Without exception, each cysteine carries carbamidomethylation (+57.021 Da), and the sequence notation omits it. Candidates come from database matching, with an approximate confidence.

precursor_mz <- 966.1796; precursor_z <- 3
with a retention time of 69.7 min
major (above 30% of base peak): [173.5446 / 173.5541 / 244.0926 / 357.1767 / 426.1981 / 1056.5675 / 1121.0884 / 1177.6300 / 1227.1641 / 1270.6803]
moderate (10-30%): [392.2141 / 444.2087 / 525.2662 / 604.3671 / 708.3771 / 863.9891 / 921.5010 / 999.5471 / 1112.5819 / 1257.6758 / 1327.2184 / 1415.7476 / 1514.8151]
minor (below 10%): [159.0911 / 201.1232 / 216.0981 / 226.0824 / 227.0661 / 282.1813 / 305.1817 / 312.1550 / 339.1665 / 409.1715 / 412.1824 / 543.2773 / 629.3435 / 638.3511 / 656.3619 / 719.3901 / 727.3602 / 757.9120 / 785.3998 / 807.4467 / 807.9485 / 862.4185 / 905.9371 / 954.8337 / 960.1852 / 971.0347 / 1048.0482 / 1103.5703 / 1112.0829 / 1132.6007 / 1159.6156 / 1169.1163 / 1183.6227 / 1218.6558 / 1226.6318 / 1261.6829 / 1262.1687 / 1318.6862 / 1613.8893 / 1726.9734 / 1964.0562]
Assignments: none
Sequence: no reliable match
Observed mass: 2895.517 Da

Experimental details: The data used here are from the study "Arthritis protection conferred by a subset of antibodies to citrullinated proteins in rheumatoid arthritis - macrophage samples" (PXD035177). Sample: Mus musculus. Sample conditions: material: macrophage protein extract; treatment: LPS stimulation overnight; dose: 500 ng/ml LPS; extract: immunoprecipitation with biotinylated monoclonal antibody. Enzyme used for proteolysis: trypsin. Which instrument and fragmentation? Orbitrap Fusion Lumos and HCD.